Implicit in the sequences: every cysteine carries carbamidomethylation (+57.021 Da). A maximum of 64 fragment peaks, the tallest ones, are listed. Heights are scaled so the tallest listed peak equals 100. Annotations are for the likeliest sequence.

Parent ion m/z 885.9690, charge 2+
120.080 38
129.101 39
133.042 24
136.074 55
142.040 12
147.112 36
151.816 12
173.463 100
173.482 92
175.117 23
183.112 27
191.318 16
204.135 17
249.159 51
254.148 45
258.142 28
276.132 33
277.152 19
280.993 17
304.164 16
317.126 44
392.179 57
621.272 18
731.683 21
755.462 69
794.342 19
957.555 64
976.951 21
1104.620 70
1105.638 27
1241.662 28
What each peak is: 147.112 (y1), 755.462 (y7), 957.555 (y9), 1104.620 (y10), 277.152 (b2), 392.179 (b3), 129.101 (y1-H2O), 258.142 (y2-H2O), 249.159 (a2), 276.132 (internal-FQ), 120.080 (Imm-F), 136.074 (Imm-Y)
Best candidate: IYDFQFTTPALVVEK (fairly confident)
Mods: none; Monoisotopic mass: 1769.9240 Da; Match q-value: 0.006; Neutral mass: 1769.923 Da

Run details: Derived from Labeo rohita. Experimental condition: material: intestine tissue; treatment: vehicle (PBS injection); time: 48 hours post infection. The protease here was trypsin. How were the spectra acquired? On Orbitrap Fusion, using HCD.